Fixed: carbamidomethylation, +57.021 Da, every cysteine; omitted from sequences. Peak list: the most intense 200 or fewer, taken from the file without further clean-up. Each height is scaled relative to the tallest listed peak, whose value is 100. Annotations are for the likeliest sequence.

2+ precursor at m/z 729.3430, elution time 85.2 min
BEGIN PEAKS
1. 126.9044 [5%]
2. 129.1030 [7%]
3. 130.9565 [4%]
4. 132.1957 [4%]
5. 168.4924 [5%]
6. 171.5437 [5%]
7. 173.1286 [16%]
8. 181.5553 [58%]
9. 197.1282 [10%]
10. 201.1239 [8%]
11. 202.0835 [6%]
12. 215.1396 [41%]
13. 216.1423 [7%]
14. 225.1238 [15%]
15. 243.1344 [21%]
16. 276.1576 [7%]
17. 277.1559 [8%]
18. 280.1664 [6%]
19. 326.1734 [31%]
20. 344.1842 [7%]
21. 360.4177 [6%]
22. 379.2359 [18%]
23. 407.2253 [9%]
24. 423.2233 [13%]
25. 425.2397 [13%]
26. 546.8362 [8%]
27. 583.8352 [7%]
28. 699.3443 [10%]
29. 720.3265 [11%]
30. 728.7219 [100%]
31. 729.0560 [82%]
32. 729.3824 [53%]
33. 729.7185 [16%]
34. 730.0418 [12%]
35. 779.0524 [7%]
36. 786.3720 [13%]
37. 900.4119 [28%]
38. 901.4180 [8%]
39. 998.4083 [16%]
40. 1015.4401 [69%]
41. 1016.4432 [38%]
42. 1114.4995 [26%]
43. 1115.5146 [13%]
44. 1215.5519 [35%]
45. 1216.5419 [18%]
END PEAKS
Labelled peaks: 276.16 = y2 +EK; 423.22 = y3 +F; 699.34 = y5 +FE; 786.37 = y6 +S; 900.41 = y7 +N; 1015.44 = y8 +D; 1114.50 = y9 +V; 1215.55 = y10 +T; 243.13 = b2 +EL; 344.18 = b3 +T; 129.10 = y1-H2O; 998.41 = y8-NH3; 225.12 = b2-H2O; 326.17 = b3-H2O; 425.24 = b4-H2O; 215.14 = a2; 720.33 = precursor-H2O(2+); 173.13 = int(TV-CO); 201.12 = int(TV); 202.08 = int(NS); 216.14 = a2 M+1; 901.42 = y7 M+1; 1016.44 = y8 M+1
Putative peptide: ELTVDNSFEFEK (99%)
Mods: none
Molecular formula: C65H96N14O24
Error: -0.5 ppm
Cleavages seen: 8 of 11
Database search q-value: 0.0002
Observed mass: 1456.671 Da
Order not shown by the fragments: E1-L2, F8-E9, E11-K12

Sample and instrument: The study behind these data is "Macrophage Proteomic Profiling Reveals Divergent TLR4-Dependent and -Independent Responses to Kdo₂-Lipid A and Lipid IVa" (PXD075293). The sample under study is from Mus musculus. Sample conditions: strain: immortalized bone-marrow-derived macrophages (iBMDM); material: cells; genotype: AOAH knockout; treatment: Pam3CSK4 priming then transfected Kdo2-lipid A (double stimulation); time: 6 h priming then 24 h transfection. Enzyme: trypsin. Note that the data were acquired on LTQ Orbitrap Elite with HCD fragmentation.